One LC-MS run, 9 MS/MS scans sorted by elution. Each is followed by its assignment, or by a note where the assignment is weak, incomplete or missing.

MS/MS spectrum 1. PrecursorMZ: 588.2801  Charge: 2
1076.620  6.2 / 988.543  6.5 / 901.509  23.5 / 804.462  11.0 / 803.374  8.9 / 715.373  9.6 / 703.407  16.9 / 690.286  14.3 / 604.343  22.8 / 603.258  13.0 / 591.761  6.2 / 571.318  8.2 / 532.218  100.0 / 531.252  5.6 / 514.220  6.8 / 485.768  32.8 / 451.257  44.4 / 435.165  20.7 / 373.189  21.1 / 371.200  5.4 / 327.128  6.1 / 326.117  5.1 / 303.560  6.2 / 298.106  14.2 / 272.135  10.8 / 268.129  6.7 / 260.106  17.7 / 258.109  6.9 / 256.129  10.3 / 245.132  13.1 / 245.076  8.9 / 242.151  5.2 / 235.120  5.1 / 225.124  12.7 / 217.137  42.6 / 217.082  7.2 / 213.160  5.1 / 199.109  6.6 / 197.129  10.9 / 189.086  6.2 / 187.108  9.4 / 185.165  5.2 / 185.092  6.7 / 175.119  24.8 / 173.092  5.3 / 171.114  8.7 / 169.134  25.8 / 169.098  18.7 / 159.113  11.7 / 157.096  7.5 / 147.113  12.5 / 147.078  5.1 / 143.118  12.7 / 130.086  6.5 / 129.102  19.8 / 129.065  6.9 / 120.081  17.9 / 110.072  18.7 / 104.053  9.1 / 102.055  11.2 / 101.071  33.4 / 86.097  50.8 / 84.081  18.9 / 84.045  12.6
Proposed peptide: IMQLSAPHC[+47.9847]K [90%]
Mods: trioxidation on C9
Intensity explained: 46%
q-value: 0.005
Protein match: 2-aminomuconic semialdehyde dehydrogenase (ALDH8A1, Q0P5F9)
Species: Bos taurus
Observed mass: 1174.546 Da
Identified fragments:
immonium Q-NH3	84.045
immonium K-NH3	84.081
immonium L/I	86.097
immonium Q	101.071
immonium M	104.053
immonium H	110.072
y1-H2O	129.102
y1-NH3	130.086
y1	147.113
a2	217.137
b2	245.132
int(SAP)	256.129
y2	298.106
b3	373.189
y3	435.165
y4	532.218
y5	603.258
y6	690.286
y7	803.374

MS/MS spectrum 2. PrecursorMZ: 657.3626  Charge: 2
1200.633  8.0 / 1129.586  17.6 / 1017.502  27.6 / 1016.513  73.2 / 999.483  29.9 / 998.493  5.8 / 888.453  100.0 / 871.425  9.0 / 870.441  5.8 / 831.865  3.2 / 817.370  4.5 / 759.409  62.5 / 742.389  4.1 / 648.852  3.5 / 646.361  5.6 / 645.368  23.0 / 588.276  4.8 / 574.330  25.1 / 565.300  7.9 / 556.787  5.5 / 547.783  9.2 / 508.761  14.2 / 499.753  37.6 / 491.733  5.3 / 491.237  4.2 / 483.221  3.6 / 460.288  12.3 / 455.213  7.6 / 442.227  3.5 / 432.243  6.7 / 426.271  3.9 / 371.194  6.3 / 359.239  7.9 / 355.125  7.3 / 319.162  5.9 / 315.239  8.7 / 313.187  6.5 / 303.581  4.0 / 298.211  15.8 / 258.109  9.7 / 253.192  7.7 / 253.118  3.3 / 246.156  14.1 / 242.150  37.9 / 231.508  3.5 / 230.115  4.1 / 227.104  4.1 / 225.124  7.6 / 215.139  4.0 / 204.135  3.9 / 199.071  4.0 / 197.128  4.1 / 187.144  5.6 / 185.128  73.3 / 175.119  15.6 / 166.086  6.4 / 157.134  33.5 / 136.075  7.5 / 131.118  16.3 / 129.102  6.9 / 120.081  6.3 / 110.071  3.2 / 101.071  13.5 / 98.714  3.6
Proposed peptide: LAIQENANTLAR [99%]
Mods: none
Intensity explained: 79%
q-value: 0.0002
Protein match: Fructose-bisphosphate aldolase B (ALDOB, Q3T0S5)
Species: Bos taurus
Observed mass: 1312.711 Da
Termini: one end was not made by the enzyme
Identified fragments:
immonium Q	101.071
a2	157.134
y1	175.119
b2	185.128
int(TL-CO)	187.144
int(TL-H2O)	197.128
int(TL)	215.139
int(QE-CO)	230.115
int(IQ)	242.150
y2	246.156
int(QE)	258.109
b3	298.211
int(AIQ)	313.187
y3	359.239
int(IQE)	371.194
b4	426.271
int(AIQE)	442.227
y4	460.288
y9-H2O++	499.753
y9++	508.761
y10-NH3++	556.787
y10++	565.300
y5	574.330
y6	645.368
parent-NH3++	648.852
y7-NH3	742.389
y7	759.409
y8-H2O	870.441
y8-NH3	871.425
y8	888.453
y9-H2O	998.493
y9-NH3	999.483
y9	1016.513
y10	1129.586
y11	1200.633

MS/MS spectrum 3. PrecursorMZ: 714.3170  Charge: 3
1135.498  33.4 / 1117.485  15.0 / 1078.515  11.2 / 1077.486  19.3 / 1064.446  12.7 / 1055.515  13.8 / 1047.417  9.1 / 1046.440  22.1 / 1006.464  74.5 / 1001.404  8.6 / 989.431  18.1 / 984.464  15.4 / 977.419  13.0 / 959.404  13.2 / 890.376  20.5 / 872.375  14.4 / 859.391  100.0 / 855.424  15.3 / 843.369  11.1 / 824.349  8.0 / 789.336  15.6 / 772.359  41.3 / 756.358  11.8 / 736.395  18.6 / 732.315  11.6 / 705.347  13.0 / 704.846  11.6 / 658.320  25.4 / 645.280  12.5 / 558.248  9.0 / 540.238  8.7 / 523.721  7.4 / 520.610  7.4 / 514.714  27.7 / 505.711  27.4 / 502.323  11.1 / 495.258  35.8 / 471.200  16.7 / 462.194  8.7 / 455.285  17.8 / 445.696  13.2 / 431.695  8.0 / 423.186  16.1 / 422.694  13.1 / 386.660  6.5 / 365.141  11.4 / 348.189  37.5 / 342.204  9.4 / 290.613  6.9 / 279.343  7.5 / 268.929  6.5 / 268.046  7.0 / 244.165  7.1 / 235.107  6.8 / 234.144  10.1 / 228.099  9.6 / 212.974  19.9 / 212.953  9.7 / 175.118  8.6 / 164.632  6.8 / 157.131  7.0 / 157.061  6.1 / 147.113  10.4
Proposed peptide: KGEQN[+0.9840]SSGTSSAFSNYFNSK [70%] or KGEQ[+0.9840]NSSGTSSAFSNYFNSK [30%]
Protein match: DAB adaptor protein 2 (DAB2, F1N371)
Species: Bos taurus
Observed mass: 2139.929 Da
Identified fragments (first sequence):
y1	147.113
y2	234.144
int(FS)	235.107
y3	348.189
b8-NH3++	386.660
b9++	445.696
y4	495.258
b11-H2O++	523.721
b5-H2O	540.238
b5	558.248
b6	645.280
y5	658.320
b7	732.315
y6	772.359
b8	789.336
y7	859.391
b9-H2O	872.375
b9	890.376
b10-H2O	959.404
b10	977.419
y8-NH3	989.431
y8	1006.464
b11-H2O	1046.440
b11-NH3	1047.417
b11	1064.446
y9	1077.486
b12-H2O	1117.485
b12	1135.498

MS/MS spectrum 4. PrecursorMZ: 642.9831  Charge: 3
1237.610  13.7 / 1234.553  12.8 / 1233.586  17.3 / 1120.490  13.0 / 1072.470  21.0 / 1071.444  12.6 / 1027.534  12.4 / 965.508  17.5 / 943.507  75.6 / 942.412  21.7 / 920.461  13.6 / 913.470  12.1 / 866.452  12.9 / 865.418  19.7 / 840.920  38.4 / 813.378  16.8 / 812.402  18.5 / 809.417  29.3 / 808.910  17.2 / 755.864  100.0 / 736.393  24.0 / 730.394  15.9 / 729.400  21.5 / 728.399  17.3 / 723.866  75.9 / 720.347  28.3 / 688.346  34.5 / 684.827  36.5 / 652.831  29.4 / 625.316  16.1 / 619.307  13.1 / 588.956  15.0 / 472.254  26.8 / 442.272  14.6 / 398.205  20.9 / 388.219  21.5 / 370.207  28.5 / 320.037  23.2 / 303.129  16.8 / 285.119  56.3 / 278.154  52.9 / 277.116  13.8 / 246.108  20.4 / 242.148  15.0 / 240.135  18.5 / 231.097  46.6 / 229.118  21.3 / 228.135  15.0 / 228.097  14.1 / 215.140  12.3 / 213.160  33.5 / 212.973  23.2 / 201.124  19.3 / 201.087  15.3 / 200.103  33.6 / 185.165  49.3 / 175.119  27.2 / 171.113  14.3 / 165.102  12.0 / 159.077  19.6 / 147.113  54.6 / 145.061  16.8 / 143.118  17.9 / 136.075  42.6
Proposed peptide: SGTGIAAMSVMRPEM[+15.9949]IMK via the M+1 peak [70%] or SGTGIAAMSVM[+15.9949]RPEMIMK via the M+1 peak [25%]
Protein match: V-type proton ATPase 16 kDa proteolipid subunit c (ATP6V0C, P23956)
Species: Bos taurus
Observed mass: 1925.927 Da (M+1 peak)
Identified fragments (first sequence):
b2	145.061
y1	147.113
b3-H2O	228.097
int(GIA)	242.148
b3	246.108
y2	278.154
b4-H2O	285.119
b4	303.129
b5-H2O	398.205
y10++	619.307
y11-CH4SO++	652.831
y11++	684.827
y12-CH4SO++	688.346
y12++	720.347
y13-CH4SO++	723.866
y13++	755.864
y14++	812.402
y15++	840.920
y7	920.461
y10	1237.610

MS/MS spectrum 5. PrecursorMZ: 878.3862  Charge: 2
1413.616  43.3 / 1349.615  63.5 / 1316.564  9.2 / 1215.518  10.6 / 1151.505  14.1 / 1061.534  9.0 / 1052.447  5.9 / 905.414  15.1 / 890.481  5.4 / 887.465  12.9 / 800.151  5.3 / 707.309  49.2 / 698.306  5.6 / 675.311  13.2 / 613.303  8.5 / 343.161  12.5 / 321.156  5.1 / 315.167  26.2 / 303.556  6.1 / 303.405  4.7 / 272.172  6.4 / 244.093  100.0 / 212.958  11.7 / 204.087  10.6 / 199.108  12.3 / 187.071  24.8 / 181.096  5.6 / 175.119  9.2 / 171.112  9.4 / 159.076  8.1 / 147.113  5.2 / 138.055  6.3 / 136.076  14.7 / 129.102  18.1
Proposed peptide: DAGVPTYM[+15.9949]YEFQYR [99%]
Mods: oxidation on M8
Intensity explained: 80%
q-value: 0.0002
Protein match: Carboxylic ester hydrolase (BREH1, F6RL89)
Species: Bos taurus
Observed mass: 1754.758 Da
Identified fragments:
immonium Y	136.076
a2	159.076
int(PT-CO)	171.112
y1	175.119
int(PT-H2O)	181.096
b2	187.071
int(PT)	199.108
b3	244.093
a4	315.167
y2-NH3	321.156
b4	343.161
y4	613.303
y10-CH4SO++	675.311
y10-H2O++	698.306
y10++	707.309
y6	905.414
y7	1052.447
y8	1215.518
y9	1316.564
y10-CH4SO	1349.615
y10	1413.616

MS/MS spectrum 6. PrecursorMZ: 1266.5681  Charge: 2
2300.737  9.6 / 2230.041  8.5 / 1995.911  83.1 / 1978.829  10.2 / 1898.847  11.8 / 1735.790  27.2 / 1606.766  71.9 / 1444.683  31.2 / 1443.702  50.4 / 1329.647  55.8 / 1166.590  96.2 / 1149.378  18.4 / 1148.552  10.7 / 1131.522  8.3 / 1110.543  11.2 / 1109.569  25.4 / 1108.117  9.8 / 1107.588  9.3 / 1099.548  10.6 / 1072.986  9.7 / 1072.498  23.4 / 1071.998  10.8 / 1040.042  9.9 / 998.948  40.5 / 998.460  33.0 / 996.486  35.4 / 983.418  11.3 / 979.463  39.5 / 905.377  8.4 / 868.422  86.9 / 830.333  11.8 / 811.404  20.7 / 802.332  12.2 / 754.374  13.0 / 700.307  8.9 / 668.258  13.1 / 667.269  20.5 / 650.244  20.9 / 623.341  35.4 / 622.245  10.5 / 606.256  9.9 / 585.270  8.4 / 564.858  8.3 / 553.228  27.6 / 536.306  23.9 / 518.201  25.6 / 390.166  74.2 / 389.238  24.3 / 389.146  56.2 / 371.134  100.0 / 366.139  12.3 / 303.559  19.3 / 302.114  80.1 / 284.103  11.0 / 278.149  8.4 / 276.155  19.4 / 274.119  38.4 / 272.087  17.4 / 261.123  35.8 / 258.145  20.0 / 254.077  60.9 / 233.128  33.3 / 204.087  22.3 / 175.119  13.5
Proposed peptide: DWSFPYEYNYGLQGGMSFLEK via the M+1 peak [99%]
Mods: none
Intensity explained: 75%
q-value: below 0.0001
Protein match: Atlastin GTPase 3 (ATL3, A0AAA9TZB6)
Species: Bos taurus
Observed mass: 2531.122 Da (M+1 peak)
Identified fragments:
int(PY-CO)	233.128
y2-H2O	258.145
int(PY)	261.123
a2	274.119
y2	276.155
b2-H2O	284.103
b2	302.114
b3-H2O	371.134
b3	389.146
y3	389.238
int(PYE)	390.166
b4-H2O	518.201
y4	536.306
int(PYEY)	553.228
y5	623.341
int(PYEYN)	667.269
y6	754.374
y7	811.404
int(PYEYNY)	830.333
y8	868.422
y9-NH3	979.463
y9	996.486
y17++	998.460
y18++	1071.998
y18++ iso1	1072.498
y10	1109.569
y11	1166.590
y12	1329.647
y13	1443.702
y14	1606.766
y15	1735.790
y16	1898.847
b17-NH3	1978.829
y17	1995.911
y19	2230.041

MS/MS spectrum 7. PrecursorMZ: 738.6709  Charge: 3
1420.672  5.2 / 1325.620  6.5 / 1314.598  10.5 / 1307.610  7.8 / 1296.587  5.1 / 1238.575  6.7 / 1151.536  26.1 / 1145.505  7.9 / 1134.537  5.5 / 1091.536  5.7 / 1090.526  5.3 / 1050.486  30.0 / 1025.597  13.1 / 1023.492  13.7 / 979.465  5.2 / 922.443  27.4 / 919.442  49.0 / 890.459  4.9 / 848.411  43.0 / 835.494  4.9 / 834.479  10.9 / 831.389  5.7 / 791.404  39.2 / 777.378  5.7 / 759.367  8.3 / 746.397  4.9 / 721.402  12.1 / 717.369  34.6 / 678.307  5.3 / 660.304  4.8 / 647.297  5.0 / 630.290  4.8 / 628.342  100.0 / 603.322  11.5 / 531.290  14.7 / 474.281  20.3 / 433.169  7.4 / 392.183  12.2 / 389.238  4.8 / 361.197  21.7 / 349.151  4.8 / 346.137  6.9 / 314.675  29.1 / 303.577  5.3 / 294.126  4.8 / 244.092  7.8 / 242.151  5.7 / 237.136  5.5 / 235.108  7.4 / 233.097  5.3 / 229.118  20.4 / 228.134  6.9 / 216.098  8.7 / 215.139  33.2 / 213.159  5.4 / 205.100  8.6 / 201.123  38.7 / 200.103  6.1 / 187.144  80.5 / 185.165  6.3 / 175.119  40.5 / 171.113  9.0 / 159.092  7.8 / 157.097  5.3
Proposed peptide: TIFSEC[+71.0371]FYTMAMNELWR via the M+1 peak [99%]
Mods: propionamide on C6
Intensity explained: 48%
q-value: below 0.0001
Protein match: N-acylglucosamine 2-epimerase (RENBP, Q2KIS1)
Species: Bos taurus
Observed mass: 2212.991 Da (M+1 peak)
Identified fragments:
immonium W	159.092
y1	175.119
a2	187.144
int(TM-CO)	205.100
b2	215.139
int(NE-CO)	216.098
int(TM)	233.097
int(FS)	235.108
int(NE)	244.092
y2	361.197
y3	474.281
y4	603.322
y5	717.369
y6-NH3	831.389
y6	848.411
y7	919.442
y8	1050.486
b9-H2O	1145.505
y9	1151.536
y10-H2O	1296.587
y10	1314.598

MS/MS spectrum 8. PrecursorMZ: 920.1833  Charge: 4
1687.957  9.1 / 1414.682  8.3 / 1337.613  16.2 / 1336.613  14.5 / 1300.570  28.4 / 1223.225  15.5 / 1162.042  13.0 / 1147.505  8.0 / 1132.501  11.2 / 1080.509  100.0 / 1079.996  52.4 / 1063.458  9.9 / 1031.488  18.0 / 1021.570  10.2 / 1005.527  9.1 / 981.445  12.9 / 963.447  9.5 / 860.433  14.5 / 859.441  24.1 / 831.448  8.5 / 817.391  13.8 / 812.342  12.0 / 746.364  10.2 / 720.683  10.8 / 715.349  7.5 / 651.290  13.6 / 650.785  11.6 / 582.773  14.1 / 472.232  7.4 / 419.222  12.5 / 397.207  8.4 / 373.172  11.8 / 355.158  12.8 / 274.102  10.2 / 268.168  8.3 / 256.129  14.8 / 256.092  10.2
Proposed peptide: GPLEC[+71.0371]FVYTTATYPPEWVHLPYLDDYDSQGK via the M+2 peak [90%]
Mods: propionamide on C5
Intensity explained: 38%
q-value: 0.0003
Protein match: Gamma-glutamylaminecyclotransferase (GGACT, Q0VFX9)
Species: Bos taurus
Observed mass: 3676.704 Da (M+2 peak)
Identified fragments:
b3	268.168
b4	397.207
y4	419.222
y11++	650.785
y11++ iso1	651.290
int(PPEWVH)	746.364
y7	812.342
b7	817.391
y17++	1031.488
y18++	1079.996
y11	1300.570
b12-H2O	1336.613
b12-H2O iso1	1337.613

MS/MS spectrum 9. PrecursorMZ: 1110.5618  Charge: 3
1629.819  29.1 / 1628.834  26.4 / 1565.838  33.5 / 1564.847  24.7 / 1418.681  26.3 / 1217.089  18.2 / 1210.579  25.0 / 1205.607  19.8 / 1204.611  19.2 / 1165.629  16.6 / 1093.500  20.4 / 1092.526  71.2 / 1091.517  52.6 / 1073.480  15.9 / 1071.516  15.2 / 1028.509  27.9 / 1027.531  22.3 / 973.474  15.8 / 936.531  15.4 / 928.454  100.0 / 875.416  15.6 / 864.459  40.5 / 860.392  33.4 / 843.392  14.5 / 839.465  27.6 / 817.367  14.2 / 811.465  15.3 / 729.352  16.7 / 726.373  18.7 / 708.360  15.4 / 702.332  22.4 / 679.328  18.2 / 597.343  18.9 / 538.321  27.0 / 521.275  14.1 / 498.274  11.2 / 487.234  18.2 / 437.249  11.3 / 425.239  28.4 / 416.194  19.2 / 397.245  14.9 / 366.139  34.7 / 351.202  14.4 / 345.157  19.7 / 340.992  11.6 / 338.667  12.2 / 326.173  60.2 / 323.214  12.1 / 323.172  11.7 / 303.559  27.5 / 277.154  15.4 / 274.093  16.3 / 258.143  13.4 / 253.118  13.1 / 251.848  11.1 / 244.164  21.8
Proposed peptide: AAMAAAQSGTPGPVFVELPLDVLYPYFM[+15.9949]VQK via the M+3 peak [90%]
Mods: oxidation on M28
Intensity explained: 51%
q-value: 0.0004
Protein match: 2-hydroxyacyl-CoA lyase 2 (ILVBL, A6QQT9)
Species: Bos taurus
Observed mass: 3328.664 Da (M+3 peak)
Identified fragments:
y2-NH3	258.143
int(PLD)	326.173
b4	345.157
int(PGPV)	351.202
b5	416.194
int(PLDV)	425.239
b6	487.234
y4	521.275
int(PLDVL)	538.321
b8	702.332
b10	860.392
y7-CH4SO	864.459
y7	928.454
y8	1091.517
y8 iso1	1092.526
b13-H2O	1093.500
y9	1204.611
y9 iso1	1205.607
b14	1210.579
y11	1418.681
y13	1628.834

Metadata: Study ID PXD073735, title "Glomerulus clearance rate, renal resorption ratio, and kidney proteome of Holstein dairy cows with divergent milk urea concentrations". organism=Bos taurus. Enzymatic digestion was performed using trypsin. These spectra were measured on Q Exactive HF.